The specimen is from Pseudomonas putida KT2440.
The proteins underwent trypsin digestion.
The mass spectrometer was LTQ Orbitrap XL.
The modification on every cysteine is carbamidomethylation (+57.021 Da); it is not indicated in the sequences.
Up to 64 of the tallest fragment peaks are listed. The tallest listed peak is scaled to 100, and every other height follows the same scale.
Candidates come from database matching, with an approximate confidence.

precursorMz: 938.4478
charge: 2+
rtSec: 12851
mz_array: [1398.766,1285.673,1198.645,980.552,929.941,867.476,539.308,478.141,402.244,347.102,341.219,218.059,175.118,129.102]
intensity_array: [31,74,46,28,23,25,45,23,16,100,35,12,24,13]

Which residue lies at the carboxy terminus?
R, that is, arginine.

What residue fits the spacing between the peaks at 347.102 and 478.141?
Subtraction gives 131.039, which matches the residue mass of methionine (M) (131.040).

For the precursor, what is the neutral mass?
Computed: 1874.881 Da. Method: (m/z − 1.00728) × 2.

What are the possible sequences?
1. CGEMLSSMLNTIHNLR | 0.99

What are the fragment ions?
347.102 b3+
1285.673 y11+
1198.645 y10+
539.308 y4+
1398.766 y12+
980.552 y8+
867.476 y7+
175.118 y1+
929.941 p-NH3++
478.141 b4+
402.244 y3+
218.059 b2+

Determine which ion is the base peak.
The ion observed at m/z 347.102 is b3+. It represents the first 3 residues (CGE), charge 1+.